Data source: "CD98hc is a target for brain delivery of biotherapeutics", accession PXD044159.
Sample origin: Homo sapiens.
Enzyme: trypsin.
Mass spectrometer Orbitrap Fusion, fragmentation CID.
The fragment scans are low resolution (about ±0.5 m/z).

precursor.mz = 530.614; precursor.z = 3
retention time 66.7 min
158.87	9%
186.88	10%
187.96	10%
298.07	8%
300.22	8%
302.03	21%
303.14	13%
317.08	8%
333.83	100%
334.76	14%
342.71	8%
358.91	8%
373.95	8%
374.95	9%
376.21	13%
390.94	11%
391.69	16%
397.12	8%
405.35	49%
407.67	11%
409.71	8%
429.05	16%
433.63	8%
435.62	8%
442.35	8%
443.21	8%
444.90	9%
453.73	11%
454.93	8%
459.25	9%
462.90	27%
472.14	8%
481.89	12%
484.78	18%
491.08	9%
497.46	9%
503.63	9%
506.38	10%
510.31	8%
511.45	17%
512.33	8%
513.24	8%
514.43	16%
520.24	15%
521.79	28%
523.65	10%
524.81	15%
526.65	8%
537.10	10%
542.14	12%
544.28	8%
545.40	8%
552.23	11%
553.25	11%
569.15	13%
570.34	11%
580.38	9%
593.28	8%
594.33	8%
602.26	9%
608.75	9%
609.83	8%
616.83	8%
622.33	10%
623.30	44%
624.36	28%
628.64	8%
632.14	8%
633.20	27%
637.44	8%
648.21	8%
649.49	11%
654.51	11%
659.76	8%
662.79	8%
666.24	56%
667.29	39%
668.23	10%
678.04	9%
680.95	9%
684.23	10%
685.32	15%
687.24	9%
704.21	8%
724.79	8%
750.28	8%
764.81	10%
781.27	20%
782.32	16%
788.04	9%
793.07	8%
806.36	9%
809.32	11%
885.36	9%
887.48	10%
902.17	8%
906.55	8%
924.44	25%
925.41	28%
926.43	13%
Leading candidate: [+229.1629]-GPPAAWDPPPAER
Probability correct: 0.99
Also possible: none
Molecular formula: C70[13C]4H109N18[15N]O20
Explained intensity: 28%
Bond coverage: 5 of 12
Species: Homo sapiens
Observed mass: 1588.820 Da
Residues the ladder does not order: G1-A5, P10-R13
Explained peaks: y4 472.14; y5 +P 569.15; y6 +P 666.24; y6(2+) 333.83; y7 +D 781.27; b5 623.30; b6 +W 809.32; b6(2+) 405.35; b7 +D 924.44; b7(2+) 462.90; b4 or y5-NH3 552.23; precursor-H2O(3+) 524.81